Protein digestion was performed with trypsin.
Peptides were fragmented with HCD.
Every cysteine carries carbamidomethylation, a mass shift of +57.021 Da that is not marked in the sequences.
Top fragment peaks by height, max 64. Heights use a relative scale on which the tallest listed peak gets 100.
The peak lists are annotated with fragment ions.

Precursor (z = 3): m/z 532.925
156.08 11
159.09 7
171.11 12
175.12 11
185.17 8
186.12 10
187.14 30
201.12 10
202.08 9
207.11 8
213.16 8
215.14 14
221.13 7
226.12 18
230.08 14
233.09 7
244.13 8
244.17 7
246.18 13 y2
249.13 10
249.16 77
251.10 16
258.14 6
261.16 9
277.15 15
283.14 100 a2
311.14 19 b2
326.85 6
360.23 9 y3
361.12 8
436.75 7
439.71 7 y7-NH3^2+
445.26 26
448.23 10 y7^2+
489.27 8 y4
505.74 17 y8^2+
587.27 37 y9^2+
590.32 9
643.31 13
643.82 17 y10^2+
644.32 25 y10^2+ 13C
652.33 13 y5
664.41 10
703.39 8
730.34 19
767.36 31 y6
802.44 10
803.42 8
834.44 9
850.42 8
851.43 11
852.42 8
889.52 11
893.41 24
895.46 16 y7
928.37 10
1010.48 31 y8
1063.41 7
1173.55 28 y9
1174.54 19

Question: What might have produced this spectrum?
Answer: FYIYDKDYENVK
Chance of being right: 99%

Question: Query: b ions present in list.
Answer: b2.

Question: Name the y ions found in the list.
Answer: y2, y3, y4, y5, y6, y7, y8, y9 and y10.